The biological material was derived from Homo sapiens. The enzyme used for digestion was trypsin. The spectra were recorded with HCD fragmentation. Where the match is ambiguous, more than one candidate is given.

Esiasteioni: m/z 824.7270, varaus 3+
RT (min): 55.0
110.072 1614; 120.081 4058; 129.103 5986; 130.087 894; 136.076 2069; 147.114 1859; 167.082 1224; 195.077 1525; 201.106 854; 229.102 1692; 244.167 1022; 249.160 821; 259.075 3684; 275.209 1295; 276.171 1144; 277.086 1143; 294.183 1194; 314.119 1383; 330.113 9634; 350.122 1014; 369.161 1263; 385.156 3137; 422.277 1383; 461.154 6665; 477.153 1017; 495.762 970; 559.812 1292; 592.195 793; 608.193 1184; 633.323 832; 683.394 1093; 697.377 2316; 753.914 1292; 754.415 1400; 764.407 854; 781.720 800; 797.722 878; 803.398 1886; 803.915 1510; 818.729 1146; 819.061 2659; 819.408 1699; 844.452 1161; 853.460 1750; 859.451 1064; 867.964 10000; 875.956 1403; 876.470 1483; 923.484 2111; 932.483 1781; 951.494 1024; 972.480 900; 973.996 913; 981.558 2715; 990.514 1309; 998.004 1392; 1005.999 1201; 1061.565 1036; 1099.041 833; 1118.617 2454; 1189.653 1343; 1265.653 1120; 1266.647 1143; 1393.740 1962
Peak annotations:
147.114	y1+
275.209	y2+
422.277	y3+
683.394	y5+
981.558	y8+
1118.617	y9+
559.812	y9++
1189.653	y10+
1393.740	y12+
697.377	y12++
753.914	y13++
867.964	y15++
932.483	y16++
998.004	y17++
1099.041	y19++
129.103	y1-H2O+
130.087	y1-NH3+
859.451	y15-NH3++
923.484	y16-H2O++
259.075	b2-NH3+
330.113	b3-NH3+
461.154	b4-NH3+
592.195	b5-NH3+
803.398	precursor-CH4SO+++
818.729	precursor-H2O+++
819.061	precursor-NH3+++
201.106	PM-CO internal
229.102	PM internal
276.171	FK internal
350.122	M(ox)AM internal
110.072	immonium H
120.081	immonium F
754.415	y13++ iso1
Possible identities:
  QM(ox)AMMEPMIGFAHGQINFFKK - 0.85
  something unlisted - 0.15
Modified residues: oxidation on M2
Calculated monoisotopic mass: 2471.1622 Da
Backbone bonds with an ion: 13 of 20
From protein: DCC-interacting protein 13-beta (APPL2, Q8NEU8)
Protein positions: 193-213
Neutral mass: 2471.159 Da
Residues the ladder does not order: Q1-M2, A3-M4, P7-M8, G10-F11, G14-I16, N17-F18